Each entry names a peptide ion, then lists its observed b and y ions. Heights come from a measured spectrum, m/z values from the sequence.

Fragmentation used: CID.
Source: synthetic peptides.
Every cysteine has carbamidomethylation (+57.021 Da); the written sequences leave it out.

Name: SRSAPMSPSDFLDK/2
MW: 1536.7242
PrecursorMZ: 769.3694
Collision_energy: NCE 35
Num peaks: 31
244.1404 5 b2
262.1397 15 y2
331.1725 4 b3
375.2238 9 y3
402.2096 13 b4
499.2623 4 b5
508.7269 3 b10^2
522.2922 52 y4
568.7682 2 y10^2
582.2611 7 b11^2
604.2868 2 y11^2
630.3028 25 b6
637.3192 9 y5
638.8032 10 b12^2
647.8029 3 y12^2
696.3167 4 b13^2
717.3348 56 b7
724.3512 6 y6
725.8534 4 y13^2
814.3876 2 b8
821.4039 33 y7
901.4196 8 b9
908.4360 17 y8
1016.4466 100 b10
1039.4764 2 y9
1136.5293 26 y10
1163.5150 23 b11
1207.5664 4 y11
1276.5990 35 b12
1294.5984 9 y12
1391.6260 42 b13

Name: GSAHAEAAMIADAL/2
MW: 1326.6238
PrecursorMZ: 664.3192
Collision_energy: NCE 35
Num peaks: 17
203.1390 1 y2
318.1660 3 y3
389.2031 3 y4
413.6793 6 b9^2
470.2213 17 b10^2
502.2871 5 y5
505.7398 17 b11^2
563.2533 100 b12^2
598.7719 82 b13^2
633.3276 6 y6
635.8085 4 y13^2
826.3512 19 b9
939.4353 18 b10
975.4816 1 y10
1010.4724 16 b11
1125.4994 7 b12
1196.5365 2 b13

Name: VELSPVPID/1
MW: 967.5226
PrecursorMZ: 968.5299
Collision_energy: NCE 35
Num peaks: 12
342.2024 1 b3
344.1816 34 y3
429.2344 7 b4
443.2500 2 y4
526.2871 10 b5
540.3028 50 y5
625.3555 100 b6
627.3348 15 y6
722.4083 4 b7
740.4189 8 y7
835.4924 53 b8
869.4615 1 y8